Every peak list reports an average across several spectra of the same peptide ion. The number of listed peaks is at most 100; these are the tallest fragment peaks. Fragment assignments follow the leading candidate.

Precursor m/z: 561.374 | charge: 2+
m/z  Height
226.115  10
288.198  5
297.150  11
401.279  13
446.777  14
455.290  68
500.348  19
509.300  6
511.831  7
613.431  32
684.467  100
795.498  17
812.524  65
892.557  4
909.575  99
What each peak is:
ion	m/z
y2	288.198
y3	401.279
y4	500.348
y5	613.431
y6	684.467
y7	812.524
y8	909.575
y8++	455.290
y9++	511.831
b5	509.300
y7-NH3	795.498
y8-NH3++	446.777
int PQ	226.115
int PQA	297.150
Best match: VLPQALVLIR
Match confidence: 0.99
Not ruled out: nothing close
Modifications: none; Formula: C53H96N14O12; Monoisotopic mass: 1120.7332 Da; Cleavages seen: 8 of 9

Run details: organism=Zea mays. Which fragmentation method? CID.